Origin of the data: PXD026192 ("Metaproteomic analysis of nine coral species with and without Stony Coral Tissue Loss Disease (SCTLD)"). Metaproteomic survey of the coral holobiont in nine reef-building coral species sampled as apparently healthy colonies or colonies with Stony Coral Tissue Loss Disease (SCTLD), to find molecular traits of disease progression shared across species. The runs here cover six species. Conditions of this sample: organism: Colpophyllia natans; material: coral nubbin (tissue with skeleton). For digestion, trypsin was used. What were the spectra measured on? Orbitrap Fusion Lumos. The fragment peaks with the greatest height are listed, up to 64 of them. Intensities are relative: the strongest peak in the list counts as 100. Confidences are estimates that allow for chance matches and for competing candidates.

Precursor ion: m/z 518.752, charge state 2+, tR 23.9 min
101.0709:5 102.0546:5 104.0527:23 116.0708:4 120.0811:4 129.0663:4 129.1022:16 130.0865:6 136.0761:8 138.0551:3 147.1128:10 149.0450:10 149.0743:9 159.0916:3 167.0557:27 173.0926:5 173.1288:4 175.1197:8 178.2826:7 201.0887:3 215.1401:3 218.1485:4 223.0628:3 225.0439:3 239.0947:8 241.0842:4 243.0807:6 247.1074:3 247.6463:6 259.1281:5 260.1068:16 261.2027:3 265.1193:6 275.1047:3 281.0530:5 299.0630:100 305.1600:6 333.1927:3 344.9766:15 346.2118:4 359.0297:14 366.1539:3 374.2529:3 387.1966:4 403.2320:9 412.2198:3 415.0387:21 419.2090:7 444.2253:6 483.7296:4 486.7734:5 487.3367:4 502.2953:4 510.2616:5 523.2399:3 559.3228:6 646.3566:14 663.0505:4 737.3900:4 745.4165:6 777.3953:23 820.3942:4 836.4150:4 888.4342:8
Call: MQMSGVGGAAK [99%]
Formula: C41H73N13O14S2
Calculated monoisotopic mass: 1035.4841 Da
Backbone bonds with an ion: 8 of 10
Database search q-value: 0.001
Residues whose order the peaks leave open: M1-Q2, G8-A9
Fragment matches: {"147.1128": "y1", "218.1485": "y2", "346.2118": "y4", "403.2320": "y5", "502.2953": "y6", "559.3228": "y7", "646.3566": "y8", "777.3953": "y9", "260.1068": "b2", "129.1022": "y1-H2O", "130.0865": "y1-NH3", "888.4342": "y10-NH3", "444.2253": "y10-H2O 2+", "243.0807": "b2-NH3", "101.0709": "Imm-Q", "104.0527": "Imm-M"}